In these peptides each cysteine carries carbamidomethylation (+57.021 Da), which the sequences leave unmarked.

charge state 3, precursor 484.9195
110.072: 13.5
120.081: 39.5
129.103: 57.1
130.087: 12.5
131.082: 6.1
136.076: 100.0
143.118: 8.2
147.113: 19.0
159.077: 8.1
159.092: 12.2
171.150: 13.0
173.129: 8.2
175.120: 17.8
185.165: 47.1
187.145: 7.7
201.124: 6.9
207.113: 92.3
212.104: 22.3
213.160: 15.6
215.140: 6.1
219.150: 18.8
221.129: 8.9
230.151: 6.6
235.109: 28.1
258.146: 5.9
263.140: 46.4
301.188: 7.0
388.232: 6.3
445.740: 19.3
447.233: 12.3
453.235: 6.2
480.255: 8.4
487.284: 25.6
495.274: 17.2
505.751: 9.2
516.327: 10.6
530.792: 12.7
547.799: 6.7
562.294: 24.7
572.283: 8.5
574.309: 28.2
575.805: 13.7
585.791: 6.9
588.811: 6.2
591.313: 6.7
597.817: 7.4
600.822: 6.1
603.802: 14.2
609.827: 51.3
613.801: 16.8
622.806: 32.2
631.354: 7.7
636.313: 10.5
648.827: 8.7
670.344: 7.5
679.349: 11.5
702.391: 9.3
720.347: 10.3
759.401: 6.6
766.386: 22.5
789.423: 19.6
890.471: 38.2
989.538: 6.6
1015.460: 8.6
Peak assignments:
- 175.120: y1
- 388.232: y4
- 516.327: y5
- 631.354: y6
- 702.391: y7
- 789.423: y8
- 890.471: y9
- 445.740: y9^2
- 989.538: y10
- 495.274: y10^2
- 530.792: y11^2
- 574.309: y12^2
- 609.827: y13^2
- 235.109: b2
- 600.822: y13-H2O^2
- 207.113: a2
- 131.082: internal AS-CO
- 159.077: internal AS
- 173.129: internal VT-CO
- 201.124: internal VT
- 258.146: internal SAV
- 136.076: Imm-Y
Best candidate: AYASAVTSADKGGVR
Confidence: 0.99
PTMs: none
Mass error: -0.1 ppm
Share of listed intensity explained: 44%
Backbone bonds with an ion: 11 of 14
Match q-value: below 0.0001
Precursor neutral mass: 1451.737 Da
Order not fixed by the main ion series: A1-Y2, G12-V14

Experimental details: Recorded for this sample: organism: mouse cecal microbiota; treatment: 100% U-13C glucose labelling; medium: deoxygenated M9 medium with 0.3 g/L sodium thioglycolate; setting: anaerobic incubation. Peptides were produced with trypsin as the protease. Acquisition: HCD on Orbitrap Fusion Lumos.